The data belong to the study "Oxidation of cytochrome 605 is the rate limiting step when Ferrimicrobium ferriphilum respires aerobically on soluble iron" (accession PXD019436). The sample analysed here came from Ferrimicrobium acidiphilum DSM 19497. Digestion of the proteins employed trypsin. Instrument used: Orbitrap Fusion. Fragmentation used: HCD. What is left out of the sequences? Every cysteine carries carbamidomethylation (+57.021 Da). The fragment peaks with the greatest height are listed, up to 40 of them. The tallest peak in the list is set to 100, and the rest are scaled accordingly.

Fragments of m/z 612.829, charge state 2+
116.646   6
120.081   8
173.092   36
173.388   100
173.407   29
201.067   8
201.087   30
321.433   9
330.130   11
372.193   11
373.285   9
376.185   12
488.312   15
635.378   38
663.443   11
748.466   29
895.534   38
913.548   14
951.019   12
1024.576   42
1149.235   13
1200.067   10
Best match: AEEFLFDLLK
Chance of being right: 0.99
Modifications: none
Chemical formula: C59H89N11O17
Cleavages seen: 6 of 9
Protein: Helicase IV (helD, A0A0D8FYP0)
Location: 441-450
Species: Ferrimicrobium acidiphilum
Observed mass: 1223.643 Da
Residues the ladder does not order: A1-E2, L8-K10
Matched peaks:
  1024.576 y(8)
  635.378 y(5)
  895.534 y(7)
  173.092 a(2)
  201.087 b(2)
  748.466 y(6)
  488.312 y(4)
  330.130 b(3)
  373.285 y(3)
  120.081 imm F